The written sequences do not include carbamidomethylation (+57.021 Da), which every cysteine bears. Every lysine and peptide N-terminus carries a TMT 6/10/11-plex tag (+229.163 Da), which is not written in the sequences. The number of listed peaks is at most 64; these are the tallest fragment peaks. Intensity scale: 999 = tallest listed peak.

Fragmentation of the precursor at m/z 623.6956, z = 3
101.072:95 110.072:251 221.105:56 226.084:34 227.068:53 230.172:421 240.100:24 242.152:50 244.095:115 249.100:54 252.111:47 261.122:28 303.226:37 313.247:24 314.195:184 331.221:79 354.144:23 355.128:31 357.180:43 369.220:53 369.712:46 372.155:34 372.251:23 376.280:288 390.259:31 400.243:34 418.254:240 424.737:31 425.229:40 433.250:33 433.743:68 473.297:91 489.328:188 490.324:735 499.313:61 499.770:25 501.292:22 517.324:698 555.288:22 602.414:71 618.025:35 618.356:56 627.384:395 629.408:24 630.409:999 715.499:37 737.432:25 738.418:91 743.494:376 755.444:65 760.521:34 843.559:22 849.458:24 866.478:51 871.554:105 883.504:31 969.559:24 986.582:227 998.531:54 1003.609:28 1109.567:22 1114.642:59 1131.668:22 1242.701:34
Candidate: TSVLLQDQQHNK
Chance of being right: 99%
Modified residues: only the fixed ones; Formula: C75[13C]8H139N21[15N]2O25; Precursor error: +6.8 ppm; Matched intensity: 91%; From protein: Histone deacetylase superfamily (Dhaf_2733, B8FWE7); Organism: Desulfitobacterium hafniense; Neutral mass: 1868.065 Da
Peak labels:
101.072 95 immonium Q
110.072 251 immonium H
221.105 56 unassigned
226.084 34 unassigned
227.068 53 unassigned
230.172 421 tag ion
240.100 24 unassigned
242.152 50 internal LQ
244.095 115 internal QD
249.100 54 unassigned
252.111 47 internal HN
261.122 28 unassigned
303.226 37 a1
313.247 24 unassigned
314.195 184 y3^2+
331.221 79 b1
354.144 23 unassigned
355.128 31 unassigned
357.180 43 internal LQD
369.220 53 unassigned
369.712 46 y4-NH3^2+
372.155 34 internal QDQ
372.251 23 unassigned
376.280 288 y1
390.259 31 a2
400.243 34 b2-H2O
418.254 240 b2
424.737 31 unassigned
425.229 40 unassigned
433.250 33 unassigned
433.743 68 y5-NH3^2+
473.297 91 y2-NH3
489.328 188 a3
490.324 735 y2
499.313 61 b3-H2O
499.770 25 y6^2+
501.292 22 unassigned
517.324 698 b3
555.288 22 y7-NH3^2+
602.414 71 a4
618.025 35 p-NH3^3+
618.356 56 p-NH3^3+ isotope
627.384 395 y3
629.408 24 unassigned
630.409 999 b4
715.499 37 a5
737.432 25 y4-H2O
738.418 91 y4-NH3
743.494 376 b5
755.444 65 y4
760.521 34 unassigned
843.559 22 a6
849.458 24 unassigned
866.478 51 y5-NH3
871.554 105 b6
883.504 31 y5
969.559 24 b7-NH3
986.582 227 b7
998.531 54 y6
1003.609 28 unassigned
1109.567 22 y7-NH3
1114.642 59 b8
1131.668 22 unassigned
1242.701 34 b9

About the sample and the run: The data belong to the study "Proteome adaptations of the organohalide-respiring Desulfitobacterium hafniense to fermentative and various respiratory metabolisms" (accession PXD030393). The specimen is from Desulfitobacterium hafniense DCB-2. Sample details: strain: DCB-2; material: cells; extract: OFF-Gel peptide fraction; fraction: 09. Peptides were generated by digestion with trypsin. Recorded with HCD fragmentation (instrument: Orbitrap Fusion Lumos).